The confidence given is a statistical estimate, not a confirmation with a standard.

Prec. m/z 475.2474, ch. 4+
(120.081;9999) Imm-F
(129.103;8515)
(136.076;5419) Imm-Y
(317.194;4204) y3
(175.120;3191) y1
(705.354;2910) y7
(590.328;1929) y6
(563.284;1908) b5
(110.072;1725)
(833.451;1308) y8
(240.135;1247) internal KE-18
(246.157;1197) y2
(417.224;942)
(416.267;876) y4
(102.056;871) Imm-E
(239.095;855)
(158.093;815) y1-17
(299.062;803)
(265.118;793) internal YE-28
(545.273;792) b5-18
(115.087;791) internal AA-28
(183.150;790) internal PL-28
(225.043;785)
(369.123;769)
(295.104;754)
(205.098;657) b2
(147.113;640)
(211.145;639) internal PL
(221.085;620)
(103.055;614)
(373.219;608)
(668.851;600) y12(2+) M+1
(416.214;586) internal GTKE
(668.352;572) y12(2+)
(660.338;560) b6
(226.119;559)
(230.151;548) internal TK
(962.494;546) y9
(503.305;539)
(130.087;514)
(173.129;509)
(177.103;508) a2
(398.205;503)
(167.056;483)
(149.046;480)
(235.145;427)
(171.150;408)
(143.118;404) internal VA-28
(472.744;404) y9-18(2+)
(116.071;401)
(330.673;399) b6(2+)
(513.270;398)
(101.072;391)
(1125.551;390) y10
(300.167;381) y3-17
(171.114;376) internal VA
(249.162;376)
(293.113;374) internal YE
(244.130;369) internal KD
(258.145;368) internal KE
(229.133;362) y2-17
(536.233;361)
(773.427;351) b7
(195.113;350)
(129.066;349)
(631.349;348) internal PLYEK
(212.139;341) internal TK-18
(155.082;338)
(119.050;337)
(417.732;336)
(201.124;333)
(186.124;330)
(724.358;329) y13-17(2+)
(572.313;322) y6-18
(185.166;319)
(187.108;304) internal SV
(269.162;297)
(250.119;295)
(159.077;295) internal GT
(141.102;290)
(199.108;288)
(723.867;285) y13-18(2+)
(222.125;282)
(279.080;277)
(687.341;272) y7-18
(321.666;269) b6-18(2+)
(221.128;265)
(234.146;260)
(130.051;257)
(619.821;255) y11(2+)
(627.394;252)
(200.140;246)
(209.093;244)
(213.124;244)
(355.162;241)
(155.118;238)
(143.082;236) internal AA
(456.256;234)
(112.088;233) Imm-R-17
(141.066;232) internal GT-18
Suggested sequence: FGTKEPLYEKDSSVAAR
Est. probability: 99%
Next best: none close
Theoretical neutral mass: 1896.9581 Da; Precursor mass error: +1.2 ppm; Matched intensity: 63%; Source protein: Cleavage and polyadenylation specificity factor subunit 5 (NUDT21, O43809); Position in protein: 47-63; Taxon: Homo sapiens

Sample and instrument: The sample originates from Homo sapiens. The sample: material: peripheral blood mononuclear cells; treatment: inflammatory stimulation plus dexamethasone; extract: cytoplasmic proteins. These are HCD spectra.